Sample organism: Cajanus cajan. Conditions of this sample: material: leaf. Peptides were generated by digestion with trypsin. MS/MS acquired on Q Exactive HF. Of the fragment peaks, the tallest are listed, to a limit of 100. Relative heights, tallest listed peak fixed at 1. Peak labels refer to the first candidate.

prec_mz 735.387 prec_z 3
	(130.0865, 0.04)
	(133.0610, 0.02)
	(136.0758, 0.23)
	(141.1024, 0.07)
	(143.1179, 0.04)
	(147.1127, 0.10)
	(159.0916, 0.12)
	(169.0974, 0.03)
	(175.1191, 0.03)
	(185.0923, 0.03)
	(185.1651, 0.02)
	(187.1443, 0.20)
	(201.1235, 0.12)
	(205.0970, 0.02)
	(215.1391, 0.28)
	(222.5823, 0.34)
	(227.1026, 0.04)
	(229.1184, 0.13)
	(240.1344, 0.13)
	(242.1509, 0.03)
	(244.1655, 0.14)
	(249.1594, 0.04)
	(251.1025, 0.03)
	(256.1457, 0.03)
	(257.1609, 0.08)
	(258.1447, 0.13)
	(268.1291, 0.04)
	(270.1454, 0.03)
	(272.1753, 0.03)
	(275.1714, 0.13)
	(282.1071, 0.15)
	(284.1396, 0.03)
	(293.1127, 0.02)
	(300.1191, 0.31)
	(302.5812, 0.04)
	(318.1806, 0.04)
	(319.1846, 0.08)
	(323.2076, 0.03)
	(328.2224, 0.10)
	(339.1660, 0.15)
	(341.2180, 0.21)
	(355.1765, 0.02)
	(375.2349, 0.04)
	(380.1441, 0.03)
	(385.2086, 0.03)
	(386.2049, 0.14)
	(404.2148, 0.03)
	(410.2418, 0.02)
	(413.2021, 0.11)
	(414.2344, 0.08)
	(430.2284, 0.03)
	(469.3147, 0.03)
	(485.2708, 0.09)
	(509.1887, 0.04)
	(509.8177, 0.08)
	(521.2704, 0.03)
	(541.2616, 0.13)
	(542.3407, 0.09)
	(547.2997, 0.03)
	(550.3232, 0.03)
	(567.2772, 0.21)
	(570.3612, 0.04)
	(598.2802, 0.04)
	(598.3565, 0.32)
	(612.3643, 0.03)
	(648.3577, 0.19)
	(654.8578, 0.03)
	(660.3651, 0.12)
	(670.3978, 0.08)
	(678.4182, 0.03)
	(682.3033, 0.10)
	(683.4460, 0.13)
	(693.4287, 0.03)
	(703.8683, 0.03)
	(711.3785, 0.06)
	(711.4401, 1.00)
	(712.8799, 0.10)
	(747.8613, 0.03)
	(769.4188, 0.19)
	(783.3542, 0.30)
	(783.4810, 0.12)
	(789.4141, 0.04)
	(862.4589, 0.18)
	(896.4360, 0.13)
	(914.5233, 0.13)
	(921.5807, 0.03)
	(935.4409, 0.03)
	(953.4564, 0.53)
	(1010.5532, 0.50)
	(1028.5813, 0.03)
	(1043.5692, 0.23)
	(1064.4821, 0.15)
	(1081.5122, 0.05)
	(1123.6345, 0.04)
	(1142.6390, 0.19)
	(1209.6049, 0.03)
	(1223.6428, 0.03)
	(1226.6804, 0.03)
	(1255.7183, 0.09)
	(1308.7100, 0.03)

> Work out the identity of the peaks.
130.09 y1-NH3+, 136.08 imm(Y), 147.11 y1+, 169.10 b2-NH3+, 185.09 internal PS, 187.14 internal LT-CO, 201.12 internal VE-CO, 215.14 internal LT, 229.12 internal VE, 242.15 internal LQ, 257.16 y2-H2O+, 258.14 y2-NH3+, 275.17 y2+, 282.11 internal PSD-H2O, 284.14 y4++, 293.11 internal YE, 300.12 internal PSD, 380.14 internal TDY, 386.20 y3-H2O+, 404.21 y3+, 413.20 internal IPSD, 414.23 b4+, 485.27 b5+, 509.19 internal TDYE, 541.26 y9++, 567.28 y4+, 570.36 a6+, 598.28 internal PSDLQG, 598.36 b6+, 654.86 b13++, 682.30 y5+, 683.45 a7+, 693.43 b7-H2O+, 711.44 b7+, 783.35 y6+, 896.44 y7+, 935.44 y8-H2O+, 953.46 y8+, 1010.55 b10+, 1064.48 y9-NH3+, 1081.51 y9+, 1123.63 b11+, 1308.71 b13+

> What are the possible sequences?
KGVEALIPSDLQGLTDYEQK
Confidence in the match: secure, 99%

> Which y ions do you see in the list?
y1, y2, y3, y4, y5, y6, y7, y8 and y9.

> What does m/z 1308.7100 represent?
That's b13+ at m/z 1308.7100, in other words the first 13 residues (KGVEALIPSDLQG), charge 1+.

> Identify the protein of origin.
malate dehydrogenase (KK1_001756, A0A151SL18), residues 364 to 383.